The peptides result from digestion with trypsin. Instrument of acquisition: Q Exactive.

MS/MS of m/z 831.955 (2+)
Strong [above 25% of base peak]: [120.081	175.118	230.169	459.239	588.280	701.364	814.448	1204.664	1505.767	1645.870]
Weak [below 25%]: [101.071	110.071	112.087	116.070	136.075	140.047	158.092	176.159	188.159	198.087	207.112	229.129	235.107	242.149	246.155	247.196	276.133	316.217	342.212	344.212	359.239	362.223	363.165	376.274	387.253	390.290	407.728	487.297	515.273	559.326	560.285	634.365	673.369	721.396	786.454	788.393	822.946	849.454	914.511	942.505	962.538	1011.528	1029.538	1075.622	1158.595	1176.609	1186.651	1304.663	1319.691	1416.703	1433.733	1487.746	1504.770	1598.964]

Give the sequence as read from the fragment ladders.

A precursor at m/z 831.955 with charge 2+ means a neutral mass of 1661.895 Da.

Beginning at water plus a proton (19.018), read the y ions from the C-terminus:
y1 175.118: +156.100 = R
y2 246.155: +71.037 = A
y3 359.239: +113.084 = L/I
y4 487.297: +128.058 = Q
y5 634.365: +147.068 = F
y6 721.396: +87.031 = S
y7 849.454: +128.058 = Q
y8 962.538: +113.084 = L/I
y9 1075.622: +113.084 = L/I
y10 1204.664: +129.042 = E
y11 1319.691: +115.027 = D
MH+ minus the last y ion: 343.21 = N with the terminal +229.16

Series: b; read from: N-terminus; start: a proton (1.007):
b1 344.212: +343.205 = N with the terminal +229.16
b2 459.239: +115.027 = D
b3 588.280: +129.041 = E
b4 701.364: +113.084 = L/I
b5 814.448: +113.084 = L/I
b6 942.505: +128.057 = Q
b7 1029.538: +87.033 = S
b8 1176.609: +147.071 = F
b9 1304.663: +128.054 = Q
Step from the final b ion to the whole peptide (MH+ - H2O): 340.23 = an unread stretch

The matching sequence is (tmt)-NDELLQSFQLAR, which has a calculated mass of 1661.894 Da. Note that the steps do not separate L from I.

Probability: 0.99
Marked peaks:
* 175.118 = y1
* 246.155 = y2
* 359.239 = y3
* 487.297 = y4
* 634.365 = y5
* 721.396 = y6
* 849.454 = y7
* 962.538 = y8
* 1075.622 = y9
* 1204.664 = y10
* 1319.691 = y11
* 344.212 = b1
* 459.239 = b2
* 588.280 = b3
* 701.364 = b4
* 814.448 = b5
* 942.505 = b6
* 1029.538 = b7
* 1176.609 = b8
* 1304.663 = b9
* 158.092 = y1-NH3
* 229.129 = y2-NH3
* 342.212 = y3-NH3
* 1186.651 = y10-H2O
* 1011.528 = b7-H2O
* 1158.595 = b8-H2O
* 316.217 = a1
* 560.285 = a3
* 673.369 = a4
* 786.454 = a5
* 914.511 = a6
* 822.946 = precursor-H2O++
* 207.112 = SF-CO internal
* 235.107 = SF internal
* 242.149 = LQ internal
* 276.133 = FQ internal
* 363.165 = QSF internal
* 101.071 = imm Q
* 112.087 = imm R-NH3
* 120.081 = imm F
* 230.169 = cleaved tag